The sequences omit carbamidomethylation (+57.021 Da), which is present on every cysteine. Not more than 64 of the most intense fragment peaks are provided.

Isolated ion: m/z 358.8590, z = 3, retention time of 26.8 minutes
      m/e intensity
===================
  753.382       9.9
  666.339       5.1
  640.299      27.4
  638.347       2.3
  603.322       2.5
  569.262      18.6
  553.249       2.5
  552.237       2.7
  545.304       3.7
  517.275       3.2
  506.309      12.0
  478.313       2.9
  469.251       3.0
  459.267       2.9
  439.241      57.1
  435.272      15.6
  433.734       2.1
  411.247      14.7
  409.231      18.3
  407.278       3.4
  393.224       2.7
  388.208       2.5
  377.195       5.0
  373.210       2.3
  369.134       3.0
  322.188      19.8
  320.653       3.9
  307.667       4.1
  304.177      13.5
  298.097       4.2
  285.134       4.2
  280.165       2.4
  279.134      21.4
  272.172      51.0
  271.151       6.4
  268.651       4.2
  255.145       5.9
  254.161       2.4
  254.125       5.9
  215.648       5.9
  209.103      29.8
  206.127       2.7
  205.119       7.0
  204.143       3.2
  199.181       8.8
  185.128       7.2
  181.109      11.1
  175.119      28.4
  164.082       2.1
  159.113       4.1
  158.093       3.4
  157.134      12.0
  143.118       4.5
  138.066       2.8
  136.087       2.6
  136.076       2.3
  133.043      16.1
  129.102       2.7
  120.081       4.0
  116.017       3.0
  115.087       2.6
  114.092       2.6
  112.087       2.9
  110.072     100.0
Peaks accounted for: 175.119 y1 +R; 272.172 y2 +P; 409.231 y3 +H; 205.119 y3++; 569.262 y4 +C; 285.134 y4++; 640.299 y5 +A; 320.653 y5++; 753.382 y6 +I; 377.195 y6++; 433.734 y7++ +L; 469.251 y8++ +A; 209.103 b2 +HA; 322.188 b3 +L; 435.272 b4 +I; 506.309 b5 +A; 666.339 b6 +C; 158.093 y1-NH3; 254.161 y2-H2O; 255.145 y2-NH3; 552.237 y4-NH3; 304.177 b3-H2O; 181.109 a2; 407.278 a4; 478.313 a5; 638.347 a6; 157.134 int. AL-CO; 185.128 int. AL; 298.097 int. CH; 369.134 int. ACH; 110.072 immonium H; 112.087 immonium R-NH3; 133.043 immonium C(cam)
What it could be:
1. HALIACHPR (confidence 0.99)
Elemental formula: C46H75N17O11S
Calculated monoisotopic mass: 1073.5553 Da
Mass error: -0.1 ppm
Intensity explained: 70%
From protein: Retinol dehydrogenase 16 (RDH16, O75452)
Residues: 270-278
Protein's organism: Homo sapiens

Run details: The sample analysed here came from Homo sapiens. The sample: method: Q Exactive, LC-MS/MS. Fragmentation was carried out by HCD.